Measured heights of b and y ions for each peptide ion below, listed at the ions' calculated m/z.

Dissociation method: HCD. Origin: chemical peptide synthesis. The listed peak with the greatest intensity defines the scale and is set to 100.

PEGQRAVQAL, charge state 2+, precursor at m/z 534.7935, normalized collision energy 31
132.102(42%) <y1>
203.139(23%) <y2>
227.103(30%) <b2>
284.124(3%) <b3>
320.164(12%) <b6^2>
331.198(4%) <y3>
369.698(29%) <b7^2>
433.728(100%) <b8^2>
469.246(37%) <b9^2>
568.284(7%) <b5>
639.321(13%) <b6>
657.404(7%) <y6>
738.389(61%) <b7>
785.463(4%) <y7>
842.484(81%) <y8>
866.448(49%) <b8>
937.485(26%) <b9>
971.527(60%) <y9>

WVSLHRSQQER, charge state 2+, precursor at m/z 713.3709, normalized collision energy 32
175.119(100%) <y1>
286.155(33%) <b2>
647.311(33%) <y5>
1251.623(67%) <b10>

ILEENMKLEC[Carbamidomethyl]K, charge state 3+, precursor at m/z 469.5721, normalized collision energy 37
147.113(31%) <y1>
227.175(12%) <b2>
307.143(100%) <y2>
339.186(4%) <y5^2>
404.706(5%) <y6^2>
436.186(26%) <y3>
461.728(10%) <y7^2>
526.249(10%) <y8^2>
549.270(55%) <y4>
590.770(11%) <y9^2>
599.304(5%) <b5>
647.312(5%) <y10^2>
677.365(38%) <y5>
808.406(19%) <y6>
858.439(3%) <b7>
922.448(16%) <y7>
1051.491(11%) <y8>
1180.534(4%) <y9>

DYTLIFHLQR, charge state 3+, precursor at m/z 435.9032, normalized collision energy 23
175.119(2%) <y1>
277.164(4%) <y4^2>
279.098(13%) <b2>
303.178(2%) <y2>
350.698(10%) <y5^2>
380.145(3%) <b3>
407.240(22%) <y6^2>
416.262(6%) <y3>
463.782(25%) <y7^2>
514.306(100%) <y8^2>
553.320(8%) <y4>
595.838(2%) <y9^2>
700.389(14%) <y5>
813.473(7%) <y6>

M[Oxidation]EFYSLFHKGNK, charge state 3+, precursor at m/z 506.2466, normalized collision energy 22
147.113(3%) <y1>
277.085(22%) <b2>
292.169(4%) <y5^2>
318.177(4%) <y3>
365.703(5%) <y6^2>
422.245(4%) <y7^2>
424.154(11%) <b3>
446.272(5%) <y4>
465.761(21%) <y8^2>
536.234(2%) <b8^2>
547.293(49%) <y9^2>
583.331(8%) <y5>
587.217(2%) <b4>
620.827(100%) <y10^2>
685.349(25%) <y11^2>
730.399(5%) <y6>
787.333(2%) <b6>

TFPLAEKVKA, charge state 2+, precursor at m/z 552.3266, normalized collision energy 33
218.150(5%) <y2>
249.123(14%) <b2>
317.218(1%) <y3>
346.176(1%) <b3>
379.742(2%) <y7^2>
428.269(100%) <y8^2>
445.313(3%) <y4>
501.803(3%) <y9^2>
574.356(5%) <y5>
645.393(22%) <y6>
758.477(10%) <y7>
855.530(39%) <y8>

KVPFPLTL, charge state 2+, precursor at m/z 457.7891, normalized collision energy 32
132.102(67%) <y1>
228.171(12%) <b2>
233.150(100%) <y2>
443.286(19%) <y4>
472.292(95%) <b4>
569.345(12%) <b5>
682.429(33%) <b6>
687.408(8%) <y6>
783.476(10%) <b7>

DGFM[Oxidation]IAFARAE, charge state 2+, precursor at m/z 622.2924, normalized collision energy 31
148.060(2%) <y1>
173.056(2%) <b2>
219.098(3%) <y2>
320.124(38%) <b3>
375.199(9%) <y3>
446.236(23%) <y4>
462.734(6%) <y8^2>
467.159(41%) <b4>
536.268(2%) <y9^2>
580.244(4%) <b5>
593.304(47%) <y5>
651.281(3%) <b6>
664.341(100%) <y6>
777.425(55%) <y7>
924.461(17%) <y8>
1025.487(1%) <b9>

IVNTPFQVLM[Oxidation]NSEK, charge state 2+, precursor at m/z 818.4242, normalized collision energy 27
147.113(2%) <y1>
213.160(25%) <b2>
276.155(2%) <y2>
327.203(22%) <b3>
363.187(3%) <y3>
428.250(26%) <b4>
477.230(6%) <y4>
556.276(1%) <y9^2>
604.803(51%) <y10^2>
624.266(11%) <y5>
655.326(15%) <y11^2>
672.372(1%) <b6>
712.348(8%) <y12^2>
737.350(20%) <y6>
761.882(3%) <y13^2>
800.430(2%) <b7>
836.418(12%) <y7>
899.499(3%) <b8>
964.477(11%) <y8>
1111.545(8%) <y9>
1208.598(100%) <y10>
1309.646(14%) <y11>
1360.693(2%) <b12>
1423.689(20%) <y12>

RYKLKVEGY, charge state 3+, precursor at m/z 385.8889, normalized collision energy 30
182.081(92%) <y1>
239.103(25%) <y2>
281.179(11%) <b4^2>
320.172(24%) <b2>
345.227(20%) <b5^2>
394.761(21%) <b6^2>
448.267(42%) <b3>
459.282(21%) <b7^2>
487.793(100%) <b8^2>
561.351(19%) <b4>
595.309(12%) <y5>
689.446(14%) <b5>

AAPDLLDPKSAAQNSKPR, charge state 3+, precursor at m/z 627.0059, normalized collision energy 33
143.081(6%) <b2>
175.119(2%) <y1>
272.172(7%) <y2>
400.267(2%) <y3>
468.245(1%) <b5>
479.757(5%) <y9^2>
487.299(5%) <y4>
543.804(6%) <y10^2>
592.331(100%) <y11^2>
601.342(9%) <y5>
649.844(13%) <y12^2>
706.386(13%) <y13^2>
729.400(6%) <y6>
762.928(17%) <y14^2>
800.437(6%) <y7>
820.442(18%) <y15^2>
868.968(16%) <y16^2>
871.474(5%) <y8>
958.506(17%) <y9>
1008.536(1%) <b10>
1086.601(1%) <y10>
1183.654(11%) <y11>
1298.681(2%) <y12>

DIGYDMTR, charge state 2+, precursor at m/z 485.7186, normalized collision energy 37
175.119(21%) <y1>
229.118(12%) <b2>
276.167(4%) <y2>
286.140(4%) <b3>
407.207(39%) <y3>
522.234(19%) <y4>
685.297(9%) <y5>
742.319(100%) <y6>

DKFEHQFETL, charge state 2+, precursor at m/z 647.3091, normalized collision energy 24
132.102(10%) <y1>
233.150(65%) <y2>
244.129(12%) <b2>
362.192(6%) <y3>
391.198(4%) <b3>
393.182(2%) <b6^2>
466.717(6%) <b7^2>
509.261(5%) <y4>
520.240(10%) <b4>
531.238(52%) <b8^2>
581.762(100%) <b9^2>
589.796(11%) <y9^2>
637.319(8%) <y5>
657.299(21%) <b5>
774.378(13%) <y6>
785.358(17%) <b6>
903.421(4%) <y7>
932.426(15%) <b7>
1050.489(13%) <y8>
1061.469(37%) <b8>
1162.516(4%) <b9>

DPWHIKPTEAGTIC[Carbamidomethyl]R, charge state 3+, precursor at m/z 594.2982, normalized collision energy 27
175.119(4%) <y1>
213.087(11%) <b2>
335.150(9%) <y2>
389.206(2%) <b6^2>
399.166(9%) <b3>
448.234(15%) <y3>
488.256(9%) <b8^2>
502.745(46%) <y9^2>
536.225(22%) <b4>
549.281(15%) <y4>
552.777(19%) <b9^2>
566.793(30%) <y10^2>
588.296(96%) <b10^2>
606.303(72%) <y5>
616.807(4%) <b11^2>
623.335(30%) <y11^2>
649.309(22%) <b5>
667.330(4%) <b12^2>
677.340(57%) <y6>
691.864(100%) <y12^2>
777.404(7%) <b6>
784.904(31%) <y13^2>
806.383(24%) <y7>
907.430(13%) <y8>
1004.483(28%) <y9>
1104.547(2%) <b9>
1132.578(6%) <y10>